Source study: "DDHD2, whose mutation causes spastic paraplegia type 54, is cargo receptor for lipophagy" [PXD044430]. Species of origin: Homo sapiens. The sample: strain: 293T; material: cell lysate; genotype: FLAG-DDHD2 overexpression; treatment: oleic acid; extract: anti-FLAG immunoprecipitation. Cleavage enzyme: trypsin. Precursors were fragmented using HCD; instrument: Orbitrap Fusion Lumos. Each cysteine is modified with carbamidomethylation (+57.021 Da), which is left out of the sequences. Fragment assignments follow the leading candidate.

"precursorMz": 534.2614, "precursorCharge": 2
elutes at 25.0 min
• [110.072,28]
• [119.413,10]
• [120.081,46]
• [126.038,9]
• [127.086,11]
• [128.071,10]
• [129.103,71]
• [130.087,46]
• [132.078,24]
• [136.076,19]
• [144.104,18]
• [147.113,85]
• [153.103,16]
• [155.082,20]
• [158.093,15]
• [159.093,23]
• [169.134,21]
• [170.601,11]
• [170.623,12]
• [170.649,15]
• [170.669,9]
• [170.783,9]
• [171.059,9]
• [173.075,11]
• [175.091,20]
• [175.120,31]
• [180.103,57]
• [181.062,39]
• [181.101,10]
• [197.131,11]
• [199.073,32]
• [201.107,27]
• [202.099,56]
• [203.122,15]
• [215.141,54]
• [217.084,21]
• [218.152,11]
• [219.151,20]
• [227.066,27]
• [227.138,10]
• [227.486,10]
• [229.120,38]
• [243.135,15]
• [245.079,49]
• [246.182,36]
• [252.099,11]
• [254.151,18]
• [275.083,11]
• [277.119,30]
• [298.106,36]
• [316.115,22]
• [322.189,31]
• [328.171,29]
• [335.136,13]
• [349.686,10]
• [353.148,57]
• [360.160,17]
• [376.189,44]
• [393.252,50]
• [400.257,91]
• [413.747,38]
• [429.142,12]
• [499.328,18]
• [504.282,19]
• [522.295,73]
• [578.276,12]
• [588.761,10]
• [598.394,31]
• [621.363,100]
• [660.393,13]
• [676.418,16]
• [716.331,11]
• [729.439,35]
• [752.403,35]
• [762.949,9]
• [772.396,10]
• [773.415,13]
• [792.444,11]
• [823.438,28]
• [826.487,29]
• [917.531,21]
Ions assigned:
147.113,y1
246.182,y2
393.252,y3
522.295,y4
621.363,y5
752.403,y6
823.438,y7
245.079,b2
316.115,b3
129.103,y1-H2O
130.087,y1-NH3
504.282,y4-H2O
227.066,b2-H2O
298.106,b3-H2O
429.142,b4-H2O
217.084,a2
360.160,MVE internal
376.189,VEF internal
120.081,imm(F)
Peptide matches:
#1 EDAMVEFVK - very high, 99%
Formula: C47H74N10O16S
Monoisotopic mass: 1066.5005 Da
Matched intensity: 38%
Cleavages seen: 7 of 8
Source protein: Golgi resident protein GCP60 (ACBD3, Q9H3P7)
Location: 155-163
Neutral mass: 1066.508 Da
Residues whose order the peaks leave open: E1-D2